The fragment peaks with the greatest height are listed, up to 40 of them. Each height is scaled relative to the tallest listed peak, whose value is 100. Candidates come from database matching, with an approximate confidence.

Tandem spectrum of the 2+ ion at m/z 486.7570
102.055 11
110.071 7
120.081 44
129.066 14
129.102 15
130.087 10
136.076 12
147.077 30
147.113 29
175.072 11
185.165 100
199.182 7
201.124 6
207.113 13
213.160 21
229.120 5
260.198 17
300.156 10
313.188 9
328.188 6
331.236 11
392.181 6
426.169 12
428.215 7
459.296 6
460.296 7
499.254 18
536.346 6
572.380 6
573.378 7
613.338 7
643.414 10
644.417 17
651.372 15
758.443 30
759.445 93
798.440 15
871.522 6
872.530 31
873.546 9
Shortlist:
1) SSFDYLIK (99%)
Modified residues: none; Precursor mass error: +3.1 ppm; Intensity explained: 32%; Cleavages seen: 5 of 7; Residues the ladder does not order: Y5-L6
Peak identities:
120.081  F immonium
147.077  a2
147.113  y1
260.198  y2
798.440  y6
129.102  y1-H2O
651.372  y5
136.076  Y immonium
426.169  FDY internal
175.072  b2
130.087  y1-NH3
536.346  y4
392.181  DYL internal

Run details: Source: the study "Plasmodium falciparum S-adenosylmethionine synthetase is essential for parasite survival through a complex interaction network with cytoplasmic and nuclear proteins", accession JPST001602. Experimental condition: organism: Plasmodium falciparum; strain: NF54; extract: streptavidin pull-down of biotinylated proteins; method: nanoLC-MS/MS Orbitrap Exploris 480 DDA positive mode. The protease used was trypsin. Fragmentation | HCD.